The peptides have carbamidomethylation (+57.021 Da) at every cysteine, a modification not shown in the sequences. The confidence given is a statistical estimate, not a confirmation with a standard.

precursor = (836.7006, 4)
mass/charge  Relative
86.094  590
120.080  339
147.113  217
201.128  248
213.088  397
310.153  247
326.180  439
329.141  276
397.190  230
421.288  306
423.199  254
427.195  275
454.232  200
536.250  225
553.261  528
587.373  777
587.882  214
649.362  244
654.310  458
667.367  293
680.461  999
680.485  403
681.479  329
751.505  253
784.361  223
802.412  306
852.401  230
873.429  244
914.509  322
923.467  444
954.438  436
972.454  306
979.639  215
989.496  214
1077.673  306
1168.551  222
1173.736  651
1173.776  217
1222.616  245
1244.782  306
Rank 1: TEADVEQQALTLPDLAEQFAPPDIAPPLLIK (confidence 0.60); else none of these (confidence 0.40)
Marked peaks: {"86.094": "imm. L/I", "120.080": "imm. F", "147.113": "y1", "213.088": "b2-H2O", "587.373": "y11^2", "654.310": "int(PDLAEQ)", "680.461": "y6", "751.505": "y7", "954.438": "b9-H2O", "979.639": "y9", "1168.551": "b11-H2O", "1173.736": "y11", "1244.782": "y12"}

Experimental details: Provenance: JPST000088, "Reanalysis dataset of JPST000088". Taxon: Homo sapiens. The protein sample was treated with trypsin for digestion. Recorded on TripleTOF 5600.